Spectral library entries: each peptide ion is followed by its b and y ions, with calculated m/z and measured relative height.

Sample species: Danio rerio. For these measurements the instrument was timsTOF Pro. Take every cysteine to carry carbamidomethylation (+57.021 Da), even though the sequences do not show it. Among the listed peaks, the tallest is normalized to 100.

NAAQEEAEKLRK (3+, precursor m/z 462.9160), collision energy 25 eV
[303.214,40] "y2",
[416.298,48] "y3",
[437.261,100] "y7²⁺",
[501.783,56] "y8²⁺",
[544.393,54] "y4",
[565.812,66] "y9²⁺",
[601.330,30] "y10²⁺",
[636.849,43] "y11²⁺",
[673.436,66] "y5",
[744.473,13] "y6",
[873.515,11] "y7",
[1002.558,22] "y8"

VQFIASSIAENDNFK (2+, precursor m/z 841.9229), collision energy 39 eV
[228.134,7] "b2",
[294.181,13] "y2",
[375.203,100] "b3",
[408.224,19] "y3",
[488.287,41] "b4",
[523.251,15] "y4",
[559.324,21] "b5",
[637.294,25] "y5",
[646.356,10] "b6",
[733.388,16] "b7",
[766.337,31] "y6",
[837.374,37] "y7",
[846.472,13] "b8",
[917.509,14] "b9",
[950.458,23] "y8",
[1037.490,39] "y9",
[1124.522,15] "y10",
[1195.559,37] "y11",
[1308.643,14] "y12",
[1455.711,9] "y13",
[1536.733,4] "b14"

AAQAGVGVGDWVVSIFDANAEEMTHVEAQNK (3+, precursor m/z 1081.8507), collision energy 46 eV
[261.156,98] "y2",
[271.140,100] "b3",
[342.177,92] "b4",
[389.214,31] "y3",
[399.199,62] "b5",
[413.214,34] "y7²⁺",
[460.251,83] "y4",
[498.267,100] "b6",
[529.258,34] "y9²⁺",
[555.289,62] "b7",
[589.294,27] "y5",
[593.780,59] "y10²⁺",
[654.357,66] "b8",
[688.362,25] "y6",
[711.378,12] "b9",
[750.841,61] "y13²⁺",
[786.360,14] "y14²⁺",
[825.421,81] "y7",
[826.405,51] "b10",
[843.873,52] "y15²⁺",
[917.407,62] "y16²⁺",
[926.469,14] "y8",
[973.949,52] "y17²⁺",
[1017.465,27] "y18²⁺",
[1057.510,34] "y9",
[1067.000,45] "y19²⁺",
[1111.553,12] "b12",
[1116.534,12] "y20²⁺",
[1186.552,11] "y10",
[1209.573,22] "y21²⁺",
[1210.621,14] "b13",
[1267.087,11] "y22²⁺",
[1295.598,45] "y23²⁺",
[1297.654,48] "b14",
[1315.595,14] "y11",
[1345.132,22] "y24²⁺",
[1373.642,34] "y25²⁺",
[1386.632,39] "y12",
[1423.177,12] "y26²⁺",
[1451.687,56] "y27²⁺"

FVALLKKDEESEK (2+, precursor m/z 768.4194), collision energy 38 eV
[247.144,34] "b2",
[276.155,13] "y2",
[318.181,56] "b3",
[363.187,44] "y3",
[431.265,60] "b4",
[492.230,30] "y4",
[544.349,100] "b5",
[621.273,30] "y5",
[672.444,54] "b6",
[736.300,21] "y6",
[864.395,16] "y7",
[992.490,37] "y8",
[1044.609,48] "b9",
[1105.573,34] "y9",
[1218.658,22] "y10"

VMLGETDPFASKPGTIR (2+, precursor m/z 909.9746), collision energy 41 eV
[231.116,35] "b2",
[288.203,28] "y2",
[344.200,38] "b3",
[401.222,37] "b4",
[446.272,58] "y4",
[530.264,99] "b5",
[543.325,25] "y5",
[631.312,66] "b6",
[671.420,31] "y6",
[746.339,100] "b7",
[758.452,51] "y7",
[829.489,65] "y8",
[1073.610,75] "y10",
[1188.637,32] "y11",
[1289.685,17] "y12",
[1418.727,34] "y13"

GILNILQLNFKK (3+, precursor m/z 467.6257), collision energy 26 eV
[275.208,43] "y2",
[284.197,27] "b3",
[325.205,25] "y5²⁺",
[389.235,41] "y6²⁺",
[398.240,21] "b4",
[422.276,89] "y3",
[445.777,58] "y7²⁺",
[502.319,100] "y8²⁺",
[511.324,20] "b5",
[536.319,55] "y4",
[559.340,42] "y9²⁺",
[615.882,51] "y10²⁺",
[649.403,10] "y5",
[672.424,29] "y11²⁺",
[777.462,40] "y6",
[890.546,24] "y7",
[979.594,44] "b9",
[1003.630,45] "y8",
[1117.673,17] "y9"

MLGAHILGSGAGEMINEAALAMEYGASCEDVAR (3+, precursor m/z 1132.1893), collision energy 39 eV
[246.156,46] "y2",
[302.153,69] "b3",
[345.224,78] "y3",
[460.251,51] "y4",
[469.250,58] "b10²⁺",
[564.243,34] "y10²⁺",
[589.294,69] "y5",
[597.800,97] "b13²⁺",
[623.333,45] "b6",
[628.764,37] "y11²⁺",
[663.321,54] "b14²⁺",
[694.284,84] "y12²⁺",
[719.863,46] "b15²⁺",
[736.417,42] "b7",
[749.325,52] "y6",
[786.345,51] "y14²⁺",
[821.864,72] "y15²⁺",
[836.357,88] "y7",
[841.405,72] "b17²⁺",
[857.382,54] "y16²⁺",
[876.924,57] "b18²⁺",
[880.471,15] "b9",
[907.394,33] "y8",
[912.443,64] "b19²⁺",
[937.492,13] "b10",
[964.415,13] "y9",
[968.985,37] "b20²⁺",
[1004.503,76] "b21²⁺",
[1070.023,58] "b22²⁺",
[1127.479,43] "y10",
[1134.545,100] "b23²⁺",
[1165.509,39] "y21²⁺",
[1216.076,61] "b24²⁺",
[1244.587,91] "b25²⁺",
[1256.521,30] "y11",
[1280.106,34] "b26²⁺",
[1323.622,48] "b27²⁺",
[1325.634,45] "b14",
[1387.562,46] "y12",
[1438.718,40] "b15",
[1458.599,15] "y13",
[1468.158,36] "b29²⁺",
[1575.206,42] "b31²⁺"